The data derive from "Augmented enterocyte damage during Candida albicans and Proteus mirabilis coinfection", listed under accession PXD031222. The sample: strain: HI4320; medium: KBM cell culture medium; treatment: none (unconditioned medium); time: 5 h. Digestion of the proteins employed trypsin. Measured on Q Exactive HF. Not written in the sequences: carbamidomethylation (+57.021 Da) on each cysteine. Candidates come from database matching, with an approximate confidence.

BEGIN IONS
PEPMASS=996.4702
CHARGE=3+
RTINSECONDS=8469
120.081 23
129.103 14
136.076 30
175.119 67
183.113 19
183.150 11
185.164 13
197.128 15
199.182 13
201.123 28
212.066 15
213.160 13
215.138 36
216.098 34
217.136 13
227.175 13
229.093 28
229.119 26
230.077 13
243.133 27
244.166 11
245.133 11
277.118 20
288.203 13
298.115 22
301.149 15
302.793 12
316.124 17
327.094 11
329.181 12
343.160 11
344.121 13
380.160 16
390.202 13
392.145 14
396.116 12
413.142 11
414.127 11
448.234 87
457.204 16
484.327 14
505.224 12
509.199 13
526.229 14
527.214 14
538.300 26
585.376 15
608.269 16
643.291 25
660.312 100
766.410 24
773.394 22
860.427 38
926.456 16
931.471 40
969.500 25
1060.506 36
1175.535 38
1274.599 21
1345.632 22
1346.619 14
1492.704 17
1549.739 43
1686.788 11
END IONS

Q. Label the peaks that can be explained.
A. Imm-F at 120.081, y1 at 175.119, internal-IT-H2O at 197.128, a2 at 201.123, internal-IT at 215.138, internal-MI-CO at 217.136, internal-NN at 229.093, b2 at 229.119, internal-DN at 230.077, internal-MI at 245.133, y2 at 288.203, internal-NNS-H2O at 298.115, internal-NSV at 301.149, internal-NNS at 316.124, b3 at 343.160, internal-DNN at 344.121, y3 at 448.234, b4 at 457.204, b5-H2O at 526.229, b5-NH3 at 527.214, y5-NH3 at 643.291, y5 at 660.312, y6 at 773.394, y7 at 860.427, y8 at 931.471, y9 at 1060.506, y10 at 1175.535, y11 at 1274.599, y12 at 1345.632, y13 at 1492.704, y14 at 1549.739, y15 at 1686.788

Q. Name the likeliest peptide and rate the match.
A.
1) LDNNSVMITAQNHGFAVDEASLPDCLR, very strong, 99%